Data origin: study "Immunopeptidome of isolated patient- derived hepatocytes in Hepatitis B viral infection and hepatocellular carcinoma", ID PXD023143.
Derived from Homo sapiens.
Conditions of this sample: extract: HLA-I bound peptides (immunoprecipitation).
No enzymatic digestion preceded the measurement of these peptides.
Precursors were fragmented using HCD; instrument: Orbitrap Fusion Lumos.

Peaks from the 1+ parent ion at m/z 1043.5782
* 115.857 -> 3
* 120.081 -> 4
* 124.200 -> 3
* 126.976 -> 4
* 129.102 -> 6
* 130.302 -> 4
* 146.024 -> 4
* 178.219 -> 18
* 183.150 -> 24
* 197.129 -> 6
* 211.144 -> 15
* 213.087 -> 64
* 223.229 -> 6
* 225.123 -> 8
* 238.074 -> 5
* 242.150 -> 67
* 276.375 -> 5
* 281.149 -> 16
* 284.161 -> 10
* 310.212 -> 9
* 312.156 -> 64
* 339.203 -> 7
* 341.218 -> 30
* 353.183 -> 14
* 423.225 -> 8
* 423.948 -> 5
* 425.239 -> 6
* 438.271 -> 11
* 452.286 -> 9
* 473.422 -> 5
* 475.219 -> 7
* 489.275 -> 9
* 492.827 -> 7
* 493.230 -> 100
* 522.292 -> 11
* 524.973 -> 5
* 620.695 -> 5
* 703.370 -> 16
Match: IQVPIPDVY, 99%
Modified residues: none; Elemental formula: C50H78N10O14; Precursor mass error: +1.0 ppm; Explained intensity: 76%; Source protein: RNA-binding protein 47 (RBM47, A0AV96); Order taken from the database: I1-Q2, P6-D7, V8-Y9
Ion assignments: 281.149 -> y2, 493.230 -> y4, 703.370 -> y6, 242.150 -> b2, 341.218 -> b3, 438.271 -> b4, 475.219 -> y4-H2O, 183.150 -> int. PI-CO, 197.129 -> int. VP, 211.144 -> int. PI, 213.087 -> int. PD, 310.212 -> int. VPI, 312.156 -> int. PDV, 423.225 -> int. PIPD, 425.239 -> int. IPDV, 522.292 -> int. PIPDV